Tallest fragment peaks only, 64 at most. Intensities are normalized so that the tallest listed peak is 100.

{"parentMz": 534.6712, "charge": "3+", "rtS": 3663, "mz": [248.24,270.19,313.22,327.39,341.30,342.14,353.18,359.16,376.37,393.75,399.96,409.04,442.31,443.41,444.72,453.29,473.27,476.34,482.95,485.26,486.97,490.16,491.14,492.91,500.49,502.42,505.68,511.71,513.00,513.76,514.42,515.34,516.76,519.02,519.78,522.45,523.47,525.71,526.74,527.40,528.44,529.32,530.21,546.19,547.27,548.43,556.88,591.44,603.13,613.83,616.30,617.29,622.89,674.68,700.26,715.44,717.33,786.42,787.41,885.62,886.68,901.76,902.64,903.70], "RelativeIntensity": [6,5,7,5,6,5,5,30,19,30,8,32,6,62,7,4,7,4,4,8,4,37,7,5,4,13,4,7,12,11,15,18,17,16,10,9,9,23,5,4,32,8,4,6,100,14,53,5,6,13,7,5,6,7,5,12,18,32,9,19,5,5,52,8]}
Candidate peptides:
1. (+229.16)-SVVTVAVK(+42.01)GNK(+229.16) - 99%
Modifications: a TMT 6/10/11-plex tag on the N-terminus, acetylation on K8 and a TMT 6/10/11-plex tag on K11; Monoisotopic mass: 1600.9918 Da; Cleavages seen: 8 of 10; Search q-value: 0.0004; Species: Homo sapiens; Precursor neutral mass: 1600.992 Da
Fragment ions:
y4 2+ or y1-NH3 359.16
y1 376.37
b6 2+ 393.75
y5 2+ 409.04
b7 2+ 443.41
y2-NH3 473.27
y2 490.16
y2 isotope 491.14
b3 515.34
b8 2+ 528.44
y3 547.27
y3 isotope 548.43
b9 2+ 556.88
b10 2+ 613.83
b4 616.30
b5 715.44
y4 717.33
b6 786.42
b6 isotope 787.41
b7 885.62
b7 isotope 886.68

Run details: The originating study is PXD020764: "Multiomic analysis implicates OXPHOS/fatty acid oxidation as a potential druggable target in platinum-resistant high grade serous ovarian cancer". Taxon: Homo sapiens. Experimental condition: material: cells; health: high grade serous ovarian cancer; extract: acetyl-lysine peptide enrichment (acetylome); multiplexed conditions: cell line pairs (platinum-sensitive and resistant), carboplatin 8 h, 24 h or vehicle, plus bridge channel. Proteolysis was carried out with trypsin. Instrument and fragmentation method: Orbitrap Fusion, CID. Fragments were measured at unit resolution, so match them within 0.5 m/z.